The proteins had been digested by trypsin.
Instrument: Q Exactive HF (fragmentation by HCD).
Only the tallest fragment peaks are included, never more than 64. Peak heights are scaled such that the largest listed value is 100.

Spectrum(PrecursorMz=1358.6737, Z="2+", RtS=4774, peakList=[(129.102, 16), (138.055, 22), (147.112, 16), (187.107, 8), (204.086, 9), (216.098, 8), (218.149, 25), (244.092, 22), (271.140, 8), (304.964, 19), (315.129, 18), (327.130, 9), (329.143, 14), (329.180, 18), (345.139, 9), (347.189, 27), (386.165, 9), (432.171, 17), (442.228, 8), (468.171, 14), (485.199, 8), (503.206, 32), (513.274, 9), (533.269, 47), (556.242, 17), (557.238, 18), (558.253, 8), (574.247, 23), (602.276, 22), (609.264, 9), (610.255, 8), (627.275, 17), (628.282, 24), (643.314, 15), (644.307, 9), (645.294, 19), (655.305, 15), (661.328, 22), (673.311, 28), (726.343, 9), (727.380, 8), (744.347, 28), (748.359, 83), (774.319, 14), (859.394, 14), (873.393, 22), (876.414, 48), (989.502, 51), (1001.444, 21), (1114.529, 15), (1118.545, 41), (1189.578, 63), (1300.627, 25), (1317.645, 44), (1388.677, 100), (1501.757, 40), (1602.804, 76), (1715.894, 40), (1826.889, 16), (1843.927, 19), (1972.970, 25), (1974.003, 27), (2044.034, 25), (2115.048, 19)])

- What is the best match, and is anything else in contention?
  * VSTDQAAAEQLTLAQAELQSQWEAK (prob. 99%)

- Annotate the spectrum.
  y1-H2O at 129.102; y1 at 147.112; b2 at 187.107; int QS at 216.098; y2 at 218.149; int DQ at 244.092; int QAA at 271.140; int DQA at 315.129; int TDQ-H2O at 327.130; int AEQ at 329.143; y3-H2O at 329.180; int TDQ at 345.139; y3 at 347.189; int DQAA at 386.165; int STDQ at 432.171; int AEQL at 442.228; y4 at 533.269; b6 at 602.276; y5-H2O at 643.314; y5-NH3 at 644.307; b7-H2O at 655.305; y5 at 661.328; b7 at 673.311; b8-H2O at 726.343; b8 at 744.347; y6 at 748.359; y7-NH3 at 859.394; b9 at 873.393; y7 at 876.414; y8 at 989.502; b10 at 1001.444; b11 at 1114.529; y9 at 1118.545; y10 at 1189.578; y11-NH3 at 1300.627; y11 at 1317.645; y12 at 1388.677; y13 at 1501.757; y14 at 1602.804; y15 at 1715.894; y16 at 1843.927; y17 at 1972.970; y18 at 2044.034; y19 at 2115.048

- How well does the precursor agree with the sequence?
  Theoretical m/z 1358.6749; mass error -0.8 ppm.